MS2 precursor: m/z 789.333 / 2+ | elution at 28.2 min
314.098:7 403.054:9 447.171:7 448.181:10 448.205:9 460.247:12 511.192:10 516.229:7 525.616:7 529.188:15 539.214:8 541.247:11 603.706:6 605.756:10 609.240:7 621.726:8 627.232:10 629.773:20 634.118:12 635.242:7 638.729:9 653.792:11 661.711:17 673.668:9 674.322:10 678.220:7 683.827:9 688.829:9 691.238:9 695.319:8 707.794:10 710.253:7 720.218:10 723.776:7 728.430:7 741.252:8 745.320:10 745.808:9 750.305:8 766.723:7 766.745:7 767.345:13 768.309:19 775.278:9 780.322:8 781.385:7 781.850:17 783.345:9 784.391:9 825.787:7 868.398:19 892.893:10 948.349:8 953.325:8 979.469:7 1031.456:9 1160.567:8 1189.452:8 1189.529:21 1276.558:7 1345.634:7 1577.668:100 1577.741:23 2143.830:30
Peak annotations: 460.247 -> y(4), 767.345 -> y(6), 868.398 -> y(7), 1031.456 -> y(8), 516.229 -> y(8)(2+), 1189.529 -> y(10), 1276.558 -> y(11), 710.253 -> b(7), 1189.452 -> b(11), 750.305 -> y(6)-NH3, 629.773 -> y(11)-H2O(2+), 529.188 -> b(6)-H2O, 953.325 -> b(9)-H2O, 780.322 -> prec-H2O(2+)
Best candidate: GEDSGTYTC[Carbamidomethyl]FAQNK
Confidence in the match: 99%
Modified residues: carbamidomethylation on C9; Explained intensity: 22%; Bond coverage: 7 of 13; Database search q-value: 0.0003

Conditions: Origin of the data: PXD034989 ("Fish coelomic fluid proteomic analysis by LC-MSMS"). Digestion protease: trypsin. Instrument = timsTOF Pro.